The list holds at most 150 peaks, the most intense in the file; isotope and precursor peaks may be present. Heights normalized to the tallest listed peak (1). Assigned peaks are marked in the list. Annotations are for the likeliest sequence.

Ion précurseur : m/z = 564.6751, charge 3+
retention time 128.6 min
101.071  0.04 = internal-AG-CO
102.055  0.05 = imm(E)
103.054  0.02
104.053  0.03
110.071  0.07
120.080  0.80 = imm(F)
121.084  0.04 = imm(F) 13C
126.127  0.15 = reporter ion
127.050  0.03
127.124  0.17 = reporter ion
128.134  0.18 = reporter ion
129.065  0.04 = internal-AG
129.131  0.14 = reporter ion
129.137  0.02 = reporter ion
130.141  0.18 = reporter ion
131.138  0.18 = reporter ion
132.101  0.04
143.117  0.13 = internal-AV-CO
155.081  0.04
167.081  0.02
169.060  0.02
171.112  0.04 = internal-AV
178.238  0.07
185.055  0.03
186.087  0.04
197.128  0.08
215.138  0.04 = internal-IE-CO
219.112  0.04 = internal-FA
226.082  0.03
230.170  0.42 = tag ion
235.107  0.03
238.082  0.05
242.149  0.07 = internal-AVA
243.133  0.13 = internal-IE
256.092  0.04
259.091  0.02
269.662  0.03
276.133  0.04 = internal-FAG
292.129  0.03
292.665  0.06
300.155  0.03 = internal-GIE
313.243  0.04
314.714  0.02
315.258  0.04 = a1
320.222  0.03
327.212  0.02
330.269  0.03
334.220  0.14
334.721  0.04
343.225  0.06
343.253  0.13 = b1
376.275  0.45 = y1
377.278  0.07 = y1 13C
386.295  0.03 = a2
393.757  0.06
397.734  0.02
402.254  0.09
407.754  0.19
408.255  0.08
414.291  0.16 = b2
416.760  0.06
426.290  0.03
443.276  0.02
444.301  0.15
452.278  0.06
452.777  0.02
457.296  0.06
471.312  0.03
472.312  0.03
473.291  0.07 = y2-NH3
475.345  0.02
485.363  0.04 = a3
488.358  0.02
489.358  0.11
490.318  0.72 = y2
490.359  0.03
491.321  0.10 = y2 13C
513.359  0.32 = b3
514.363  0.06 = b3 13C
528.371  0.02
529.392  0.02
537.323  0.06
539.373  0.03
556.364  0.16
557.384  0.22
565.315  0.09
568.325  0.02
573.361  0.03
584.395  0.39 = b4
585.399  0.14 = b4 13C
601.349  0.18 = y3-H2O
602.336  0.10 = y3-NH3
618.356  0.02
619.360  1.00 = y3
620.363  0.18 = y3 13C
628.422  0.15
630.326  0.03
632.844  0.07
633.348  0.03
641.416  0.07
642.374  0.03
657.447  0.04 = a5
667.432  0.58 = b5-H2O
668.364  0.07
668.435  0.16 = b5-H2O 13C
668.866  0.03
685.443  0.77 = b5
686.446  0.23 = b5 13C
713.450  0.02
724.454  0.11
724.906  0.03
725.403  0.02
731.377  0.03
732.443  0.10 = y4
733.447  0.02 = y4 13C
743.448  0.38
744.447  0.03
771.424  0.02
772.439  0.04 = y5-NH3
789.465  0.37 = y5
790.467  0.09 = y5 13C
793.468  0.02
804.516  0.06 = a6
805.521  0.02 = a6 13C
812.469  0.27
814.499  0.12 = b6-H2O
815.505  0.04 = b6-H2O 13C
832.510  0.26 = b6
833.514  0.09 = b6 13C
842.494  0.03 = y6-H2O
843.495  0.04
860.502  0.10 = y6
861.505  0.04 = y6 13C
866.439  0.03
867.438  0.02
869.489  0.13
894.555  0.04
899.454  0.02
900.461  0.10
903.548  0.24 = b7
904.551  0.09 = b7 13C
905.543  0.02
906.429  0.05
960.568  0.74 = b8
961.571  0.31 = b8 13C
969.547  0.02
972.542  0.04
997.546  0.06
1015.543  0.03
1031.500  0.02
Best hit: [TMT6plex]-LAVATFAGIENK[TMT6plex] (prob. 99%)
Mods: a TMT 6/10/11-plex tag on the N-terminus and a TMT 6/10/11-plex tag on K12
From protein: EF-hand domain-containing protein (SLC25A13, A0ABI7WB65)
Location: 658-669
Protein's organism: Felis catus

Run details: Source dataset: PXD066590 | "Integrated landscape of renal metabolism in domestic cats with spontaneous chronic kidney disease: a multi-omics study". Sample species: Felis catus. Recorded for this sample: material: kidney cortex. The digestion used trypsin. Instrument used: Orbitrap Fusion Lumos.